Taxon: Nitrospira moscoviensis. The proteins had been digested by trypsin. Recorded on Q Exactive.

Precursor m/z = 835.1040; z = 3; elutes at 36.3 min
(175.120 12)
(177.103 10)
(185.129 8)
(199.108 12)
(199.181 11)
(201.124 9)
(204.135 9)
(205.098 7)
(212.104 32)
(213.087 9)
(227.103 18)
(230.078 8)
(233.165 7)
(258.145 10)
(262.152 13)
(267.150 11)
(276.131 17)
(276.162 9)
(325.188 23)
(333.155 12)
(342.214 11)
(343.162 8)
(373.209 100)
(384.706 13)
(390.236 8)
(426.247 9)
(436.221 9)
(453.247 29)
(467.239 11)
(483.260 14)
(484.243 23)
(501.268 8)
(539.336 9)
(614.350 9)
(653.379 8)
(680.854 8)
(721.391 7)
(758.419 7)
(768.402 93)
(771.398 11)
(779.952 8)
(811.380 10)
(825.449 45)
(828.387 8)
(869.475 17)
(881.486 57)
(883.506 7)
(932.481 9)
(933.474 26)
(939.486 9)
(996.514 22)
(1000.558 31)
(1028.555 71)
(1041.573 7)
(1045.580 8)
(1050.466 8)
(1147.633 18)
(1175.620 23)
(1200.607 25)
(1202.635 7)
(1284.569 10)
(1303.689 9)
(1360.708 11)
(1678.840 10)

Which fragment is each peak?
{"373.209": "y3 +PEK", "501.268": "y4 +Q", "614.350": "y5 +L", "825.449": "y7 +PN", "939.486": "y8 +N", "996.514": "y9 +G", "1200.607": "y11 +GF", "426.247": "b4", "539.336": "b5 +L", "653.379": "b6 +N", "768.402": "b7 +D", "384.706": "b7 2+", "881.486": "b8 +L", "1028.555": "b9 +F", "1175.620": "b10 +F", "1303.689": "b11 +Q", "1360.708": "b12 +G", "680.854": "b12 2+", "1678.840": "b15 +FGN", "258.145": "y2-H2O", "483.260": "y4-H2O", "484.243": "y4-NH3", "1000.558": "a9", "1147.633": "a10", "177.103": "internal GF-CO", "199.108": "internal PT", "205.098": "internal GF", "212.104": "internal NP", "227.103": "internal PE", "230.078": "internal ND", "325.188": "internal PNL", "333.155": "internal FQG", "343.162": "internal LND", "453.247": "internal PNLQ"}

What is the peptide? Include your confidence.
RAPTLNDLFFQGFGNPNLQPEK
Conf.: 90%
Runners-up: none close

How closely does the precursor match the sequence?
The calculated m/z equals 835.0958; accordingly, the error equals +9.8 ppm.

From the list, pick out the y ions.
y3, y4, y5, y7, y8, y9 and y11.

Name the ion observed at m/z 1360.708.
That's b12 at m/z 1360.708, in other words the first 12 residues (RAPTLNDLFFQG), charge 1+.

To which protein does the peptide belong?
Putative Vitamin B12 transporter BtuB (NITMOv2_1830, A0A0K2GBC1), residues 457 to 478.